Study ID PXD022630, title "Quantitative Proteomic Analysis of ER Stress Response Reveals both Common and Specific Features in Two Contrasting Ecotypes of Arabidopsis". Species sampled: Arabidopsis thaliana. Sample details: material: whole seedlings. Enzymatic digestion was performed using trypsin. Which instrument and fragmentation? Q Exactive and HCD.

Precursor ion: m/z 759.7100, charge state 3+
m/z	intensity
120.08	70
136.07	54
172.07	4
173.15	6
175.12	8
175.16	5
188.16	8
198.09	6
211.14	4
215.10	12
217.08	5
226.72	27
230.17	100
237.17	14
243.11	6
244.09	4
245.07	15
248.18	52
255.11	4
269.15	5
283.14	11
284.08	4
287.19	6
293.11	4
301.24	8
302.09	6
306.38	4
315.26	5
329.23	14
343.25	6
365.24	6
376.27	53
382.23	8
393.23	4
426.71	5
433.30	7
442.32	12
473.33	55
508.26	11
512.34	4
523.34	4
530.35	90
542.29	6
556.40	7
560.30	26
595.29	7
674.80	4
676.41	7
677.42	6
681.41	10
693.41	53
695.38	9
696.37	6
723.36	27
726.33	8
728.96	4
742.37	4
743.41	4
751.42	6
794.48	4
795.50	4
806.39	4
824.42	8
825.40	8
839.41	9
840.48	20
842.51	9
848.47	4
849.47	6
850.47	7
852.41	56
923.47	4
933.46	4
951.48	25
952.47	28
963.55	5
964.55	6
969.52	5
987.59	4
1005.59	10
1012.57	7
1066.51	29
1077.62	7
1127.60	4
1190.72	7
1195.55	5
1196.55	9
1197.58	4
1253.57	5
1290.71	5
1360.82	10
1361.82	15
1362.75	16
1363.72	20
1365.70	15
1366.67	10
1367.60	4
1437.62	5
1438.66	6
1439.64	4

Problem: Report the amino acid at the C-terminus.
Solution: It is lysine (K).

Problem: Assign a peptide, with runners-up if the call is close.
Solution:
* (+229.16)-GWSYEVDEGGGAFYGPK(+229.16) | confident, 99%

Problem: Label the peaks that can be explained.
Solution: 230.17 is intact tag | 530.35 is y3 | 120.08 is F immonium | 852.41 is b5 | 473.33 is y2 | 136.07 is Y immonium | 693.41 is y4 | 376.27 is y1 | 1066.51 is b7 | 952.47 is b6 13C | 723.36 is b4 | 560.30 is b3 | 951.48 is b6 | 840.48 is y5 | 245.07 is internal DE | 237.17 is y2(2+) | 215.10 is internal VD | 824.42 is a5 | 302.09 is internal DEG | 542.29 is b3-H2O | 243.11 is internal GGGA | 287.19 is b1 | 217.08 is internal DE-CO | 1195.55 is b8 | 1437.62 is b12 | 244.09 is internal EGG | 172.07 is internal GGG | 284.08 is internal DEG-H2O | 512.34 is y3-H2O | 293.11 is internal YE | 933.46 is b6-H2O | 923.47 is a6
Apparently also in the isolation window: (+229.16)-YDSMLGTFK(+229.16), 2+, precursor 760.41. Ions: 508.26 is b2 | 523.34 is y2 | 595.29 is b3 | 681.41 is y4 | 726.33 is b4 | 839.41 is b5 | 1012.57 is y7 | 1127.60 is y8